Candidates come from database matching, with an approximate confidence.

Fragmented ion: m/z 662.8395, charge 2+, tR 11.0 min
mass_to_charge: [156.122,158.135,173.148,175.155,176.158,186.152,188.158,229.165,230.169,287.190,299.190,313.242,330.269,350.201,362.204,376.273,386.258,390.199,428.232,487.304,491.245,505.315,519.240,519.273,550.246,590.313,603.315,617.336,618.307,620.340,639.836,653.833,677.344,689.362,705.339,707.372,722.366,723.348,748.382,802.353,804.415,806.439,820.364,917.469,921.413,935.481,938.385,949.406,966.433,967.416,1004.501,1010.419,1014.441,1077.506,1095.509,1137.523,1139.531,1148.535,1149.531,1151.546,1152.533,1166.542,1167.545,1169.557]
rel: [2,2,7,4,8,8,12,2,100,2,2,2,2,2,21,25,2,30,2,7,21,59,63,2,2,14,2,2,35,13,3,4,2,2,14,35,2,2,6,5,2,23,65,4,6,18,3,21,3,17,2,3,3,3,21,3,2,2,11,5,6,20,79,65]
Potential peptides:
* [+229.1629]-C[+57.0215]EVSDEK[+229.1629] | 0.99
Modified residues: a TMT 6/10/11-plex tag on the N-terminus, carbamidomethylation on C1 and a TMT 6/10/11-plex tag on K7; Precursor error: -7.7 ppm; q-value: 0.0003
Interpreted peaks: whole tag = 230.169, a1 = 362.204, y1 = 376.273, b1 = 390.199, y2-H2O = 487.304, a2 = 491.245, y2 = 505.315, b2 = 519.240, a3 = 590.313, y3-NH3 = 603.315, b3 = 618.307, y3 = 620.340, parent-H2O++ = 653.833, a4 = 677.344, y4-H2O = 689.362, b4 = 705.339, y4 = 707.372, b5-H2O = 802.353, y5 = 806.439, b5 = 820.364, y6-H2O = 917.469, a6 = 921.413, y6 = 935.481, b6 = 949.406

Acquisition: The sample was digested using trypsin. Fragmentation used: HCD.